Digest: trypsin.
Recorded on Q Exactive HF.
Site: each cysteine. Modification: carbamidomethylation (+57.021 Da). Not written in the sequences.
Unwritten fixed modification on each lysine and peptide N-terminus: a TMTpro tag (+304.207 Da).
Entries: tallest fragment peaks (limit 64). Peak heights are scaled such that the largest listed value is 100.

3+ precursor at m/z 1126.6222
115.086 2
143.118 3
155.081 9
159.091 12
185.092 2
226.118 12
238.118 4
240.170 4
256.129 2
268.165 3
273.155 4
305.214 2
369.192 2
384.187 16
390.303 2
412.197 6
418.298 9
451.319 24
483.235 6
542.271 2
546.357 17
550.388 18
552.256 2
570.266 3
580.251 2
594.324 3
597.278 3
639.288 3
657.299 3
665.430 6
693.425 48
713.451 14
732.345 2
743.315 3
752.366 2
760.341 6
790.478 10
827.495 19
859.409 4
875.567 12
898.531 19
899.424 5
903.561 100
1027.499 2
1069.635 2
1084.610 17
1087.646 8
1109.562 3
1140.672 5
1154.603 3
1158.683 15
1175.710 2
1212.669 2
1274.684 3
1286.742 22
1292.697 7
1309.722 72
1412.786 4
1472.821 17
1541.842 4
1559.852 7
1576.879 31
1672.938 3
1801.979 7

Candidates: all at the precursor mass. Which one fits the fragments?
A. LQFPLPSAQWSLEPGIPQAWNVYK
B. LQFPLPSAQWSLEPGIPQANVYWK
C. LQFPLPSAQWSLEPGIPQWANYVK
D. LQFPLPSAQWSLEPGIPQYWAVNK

The peptide is LQFPLPSAQWSLEPGIPQWANYVK (C). For the b and y ions, the match counts are 19 for A, 17 for B, 21 for C and 17 for D.

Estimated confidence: almost certain, 99%
Ion assignments: 903.561 -> b5 | 1309.722 -> y8 | 693.425 -> b3 | 1576.879 -> y11 | 451.319 -> y1 | 1286.742 -> b9 | 898.531 -> y5 | 827.495 -> y4 | 550.388 -> y2 | 546.357 -> b2 | 1472.821 -> b10 | 1084.610 -> y6 | 384.187 -> internal PSAQ | 1158.683 -> b8 | 713.451 -> y3 | 226.118 -> internal PQ | 159.091 -> imm W | 875.567 -> a5 | 790.478 -> b4 | 418.298 -> b1 | 155.081 -> internal PG | 1087.646 -> b7 | 1559.852 -> b11 | 1292.697 -> y8-NH3 | 1801.979 -> b13 | 412.197 -> internal PQW | 483.235 -> internal PQWA | 665.430 -> a3 | 760.341 -> internal PQWANY | 1140.672 -> b8-H2O | 238.118 -> internal PSA-H2O | 1541.842 -> b11-H2O | 268.165 -> internal PGI | 594.324 -> internal PLPSAQ | 570.266 -> internal PSAQW | 597.278 -> internal PQWAN | 657.299 -> internal PSAQWS | 1672.938 -> b12 | 1212.669 -> y7 | 1069.635 -> b7-H2O | 390.303 -> a1 | 305.214 -> intact tag | 256.129 -> internal PSA | 185.092 -> internal PS